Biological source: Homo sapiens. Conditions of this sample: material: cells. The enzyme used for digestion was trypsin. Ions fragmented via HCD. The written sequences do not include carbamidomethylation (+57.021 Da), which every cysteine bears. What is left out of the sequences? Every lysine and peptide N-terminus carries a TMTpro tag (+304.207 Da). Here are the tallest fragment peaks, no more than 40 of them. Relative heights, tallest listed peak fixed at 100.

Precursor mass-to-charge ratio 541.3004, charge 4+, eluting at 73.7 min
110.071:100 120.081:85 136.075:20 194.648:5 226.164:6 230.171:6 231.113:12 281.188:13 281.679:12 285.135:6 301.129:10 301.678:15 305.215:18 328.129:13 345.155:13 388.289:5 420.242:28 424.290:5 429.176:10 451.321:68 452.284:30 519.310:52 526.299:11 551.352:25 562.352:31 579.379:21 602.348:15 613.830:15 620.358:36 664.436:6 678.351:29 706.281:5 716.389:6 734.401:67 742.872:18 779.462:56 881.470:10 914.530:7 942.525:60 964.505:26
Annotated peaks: y_1 +K (451.321) | y_1^2 (226.164) | y_2 +Q (579.379) | b_1 +F (452.284) | b_2 +V (551.352) | b_3 +L (664.436) | b_4 +D (779.462) | b_5 +Y (942.525) | b_7^2 +HF (613.830) | b_8^2 +E (678.351) | b_9^2 +E (742.872) | y_2-NH3 (562.352) | y_2-NH3^2 (281.679) | a_1 (424.290) | a_5 (914.530) | internal-HF (285.135) | internal-YH (301.129) | imm(H) (110.071) | imm(F) (120.081) | imm(Y) (136.075) | whole tag (305.215)
Ranked matches:
- FVLDYHFEEVQK - 99%
PTMs: only the fixed ones
Calculated mass: 2161.1705 Da
Precursor mass error: +0.9 ppm
Bonds covered: 10 of 11
From protein: Copine-2 (CPNE2, Q96FN4)
Protein's organism: Homo sapiens